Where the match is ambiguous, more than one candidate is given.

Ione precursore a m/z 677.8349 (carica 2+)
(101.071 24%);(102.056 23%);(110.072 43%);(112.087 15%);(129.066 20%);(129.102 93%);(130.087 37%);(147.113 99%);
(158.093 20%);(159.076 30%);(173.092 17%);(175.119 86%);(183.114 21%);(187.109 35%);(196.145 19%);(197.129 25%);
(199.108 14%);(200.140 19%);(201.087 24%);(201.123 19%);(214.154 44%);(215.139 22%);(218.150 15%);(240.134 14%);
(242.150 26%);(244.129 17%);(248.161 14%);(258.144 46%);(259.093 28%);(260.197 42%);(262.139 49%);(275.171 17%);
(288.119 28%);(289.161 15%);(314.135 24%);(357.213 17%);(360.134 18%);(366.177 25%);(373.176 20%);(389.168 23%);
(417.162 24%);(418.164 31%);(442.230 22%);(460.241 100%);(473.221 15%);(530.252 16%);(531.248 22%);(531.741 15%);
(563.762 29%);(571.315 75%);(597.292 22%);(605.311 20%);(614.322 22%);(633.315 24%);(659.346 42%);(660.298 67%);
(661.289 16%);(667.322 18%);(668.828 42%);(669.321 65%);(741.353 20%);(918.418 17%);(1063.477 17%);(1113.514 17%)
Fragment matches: 147.11 is y1 | 275.17 is y2 | 741.35 is y6 | 1113.51 is y9 | 242.15 is b2 | 129.10 is y1-H2O | 130.09 is y1-NH3 | 258.14 is y2-NH3 | 597.29 is b5-NH3 | 1063.48 is b9-NH3 | 531.74 is b9-H2O 2+ | 101.07 is a1 | 214.15 is a2 | 668.83 is parent-H2O 2+ | 669.32 is parent-NH3 2+ | 102.06 is immonium E | 110.07 is immonium H
Candidates, best first:
1. QIAK[Carboxymethyl]DHEAEQK [40%]

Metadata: Species listed for the study: Caenorhabditis elegans and Homo sapiens. Protease used: trypsin. MS/MS on Q Exactive HF, fragmentation by HCD.